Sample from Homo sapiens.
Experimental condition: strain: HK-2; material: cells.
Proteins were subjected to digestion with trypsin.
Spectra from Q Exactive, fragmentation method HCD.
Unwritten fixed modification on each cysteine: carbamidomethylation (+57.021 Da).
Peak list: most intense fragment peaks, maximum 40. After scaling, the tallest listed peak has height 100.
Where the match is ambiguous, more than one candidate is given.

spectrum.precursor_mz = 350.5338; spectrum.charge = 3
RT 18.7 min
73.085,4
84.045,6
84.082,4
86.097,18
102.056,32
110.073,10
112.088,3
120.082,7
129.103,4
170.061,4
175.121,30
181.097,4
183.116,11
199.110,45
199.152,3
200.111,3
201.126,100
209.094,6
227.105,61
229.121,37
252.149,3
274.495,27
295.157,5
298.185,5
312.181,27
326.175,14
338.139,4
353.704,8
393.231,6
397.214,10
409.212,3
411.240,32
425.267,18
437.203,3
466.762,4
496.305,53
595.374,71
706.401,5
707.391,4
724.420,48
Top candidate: VEPEVAIHR
How sure: high, 99%
Mods: none; Chemical formula: C46H76N14O14; Calculated mass: 1048.5665 Da; Precursor mass error: +12.4 ppm; Organism: Homo sapiens; Neutral mass: 1048.580 Da; Peptide ends: one end was not made by the enzyme; Order not fixed by the main ion series: V1-E2
Explained peaks:
175.121 → y1
312.181 → y2
425.267 → y3
496.305 → y4
595.374 → y5
724.420 → y6
411.240 → y7^2
274.495 → y7^3
229.121 → b2
326.175 → b3
295.157 → y2-NH3
707.391 → y6-NH3
353.704 → y6-H2O^2
466.762 → y8-H2O^2
201.126 → a2
199.110 → EP-CO internal
209.094 → EP-H2O internal
227.105 → EP internal
397.214 → PEVA internal
84.045 → imm E-H2O
86.097 → imm L/I
102.056 → imm E
110.073 → imm H
112.088 → imm R-NH3